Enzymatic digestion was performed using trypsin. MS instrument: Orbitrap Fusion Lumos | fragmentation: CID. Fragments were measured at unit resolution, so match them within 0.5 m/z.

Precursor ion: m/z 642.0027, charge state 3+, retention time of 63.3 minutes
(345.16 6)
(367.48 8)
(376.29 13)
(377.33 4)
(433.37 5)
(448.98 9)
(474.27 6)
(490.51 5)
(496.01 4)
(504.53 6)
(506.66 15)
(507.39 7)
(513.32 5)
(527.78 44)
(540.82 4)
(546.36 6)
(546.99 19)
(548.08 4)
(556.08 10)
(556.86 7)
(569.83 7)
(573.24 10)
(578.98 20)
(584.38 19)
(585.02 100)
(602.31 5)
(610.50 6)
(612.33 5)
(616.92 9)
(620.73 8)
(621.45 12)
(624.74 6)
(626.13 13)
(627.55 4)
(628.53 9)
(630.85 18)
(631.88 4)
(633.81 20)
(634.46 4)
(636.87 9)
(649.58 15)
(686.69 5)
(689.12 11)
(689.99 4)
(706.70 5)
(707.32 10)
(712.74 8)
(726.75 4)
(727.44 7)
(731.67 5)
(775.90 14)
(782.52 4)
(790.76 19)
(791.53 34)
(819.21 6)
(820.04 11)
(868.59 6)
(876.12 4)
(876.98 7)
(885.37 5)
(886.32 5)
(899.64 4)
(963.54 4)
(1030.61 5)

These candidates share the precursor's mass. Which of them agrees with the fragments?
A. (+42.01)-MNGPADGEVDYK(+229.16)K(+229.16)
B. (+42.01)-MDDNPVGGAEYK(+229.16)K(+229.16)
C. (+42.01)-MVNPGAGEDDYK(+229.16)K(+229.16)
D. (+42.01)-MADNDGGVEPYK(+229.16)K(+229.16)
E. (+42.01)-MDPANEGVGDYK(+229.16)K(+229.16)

Answer: A
The b and y ion matches total 13 for A, 6 for B, 8 for C, 6 for D and 6 for E.

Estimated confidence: near certain
Fragment annotation:
mz,ion
345.16,b3
376.29,y1
377.33,y1 iso1
513.32,b5
527.78,y10(3+)
556.08,y5(2+)
584.38,y12(3+)
620.73,y6(2+)
790.76,y10(2+)
876.12,y12(2+)